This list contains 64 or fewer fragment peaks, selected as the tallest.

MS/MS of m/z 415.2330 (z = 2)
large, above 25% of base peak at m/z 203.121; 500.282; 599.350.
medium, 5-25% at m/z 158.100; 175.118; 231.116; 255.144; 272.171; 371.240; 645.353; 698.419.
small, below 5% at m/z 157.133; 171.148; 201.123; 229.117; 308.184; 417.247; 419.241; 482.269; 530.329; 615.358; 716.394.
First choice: MVVEVPR, 0.99
Modified residues: none; Backbone bonds with an ion: 6 of 6; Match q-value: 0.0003; From protein: Inorganic pyrophosphatase (PPA1, Q15181); Organism: Homo sapiens; Termini: one end was not made by the enzyme
Assignments:
mz,ion
175.118,y1
201.123,int VE-CO
203.121,a2
229.117,int VE
231.116,b2
255.144,y2-NH3
272.171,y2
371.240,y3
482.269,y4-H2O
500.282,y4
599.350,y5
698.419,y6

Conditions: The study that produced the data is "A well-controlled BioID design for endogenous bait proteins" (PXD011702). Sample source (organism): Homo sapiens. Conditions of this sample: strain: HCT116; material: cells; treatment: doxorubicin and biotin; dose: doxorubicin 1 µM; biotin 50 µM; time: 24 h; medium: McCoy's 5A with dialyzed FBS; extract: streptavidin enrichment of biotinylated proteins. Enzyme used for proteolysis: trypsin. Spectra were acquired on Q Exactive. The software merged each recognised isotope cluster into one peak at charge 1.